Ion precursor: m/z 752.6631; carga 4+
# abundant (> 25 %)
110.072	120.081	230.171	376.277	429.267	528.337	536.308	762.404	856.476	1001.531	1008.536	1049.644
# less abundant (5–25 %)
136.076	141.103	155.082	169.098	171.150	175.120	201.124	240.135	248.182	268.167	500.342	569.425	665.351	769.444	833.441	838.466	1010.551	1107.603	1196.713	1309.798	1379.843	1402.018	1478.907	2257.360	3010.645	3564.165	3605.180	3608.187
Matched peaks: y1+ = 376.277, y2+ = 536.308, y3+ = 665.351, y4+ = 762.404, y5+ = 833.441, y7+ = 1001.531, b2+ = 429.267, b3+ = 528.337, b6+ = 769.444, b7+ = 856.476, b9+ = 1010.551, b7-H2O+ = 838.466, a3+ = 500.342, internal PA-CO = 141.103, internal PG = 155.082, internal PA = 169.098, internal LS = 201.124, internal PAA = 240.135, internal PGL = 268.167, cleaved tag = 230.171
Best hit: (+229.16)-AQVPGSSPGLLSLSLNQQPAAPEC(+57.02)K(+229.16)
Match probability: 0.90
Calculated monoisotopic mass: 3006.6214 Da | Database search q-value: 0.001 | Protein match: THO complex subunit 6 (THOC6, Q86W42) | Neutral mass: 3006.623 Da

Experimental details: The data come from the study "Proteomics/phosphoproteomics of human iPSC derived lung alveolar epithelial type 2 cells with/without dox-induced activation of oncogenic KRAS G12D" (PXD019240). Sample origin: Homo sapiens. Sample details: strain: iPSC line with NKX2-1 GFP and SFTPC tdTomato reporters; material: iPSC-derived alveolar epithelial type 2 cells; genotype: doxycycline-inducible KRAS G12D in AAVS1; extract: whole proteome; tmt mix: doxycycline vs vehicle. Digestion was done with trypsin. Mass spectrometer used: Q Exactive HF-X. Note that fragments of known charge are reported as if singly charged.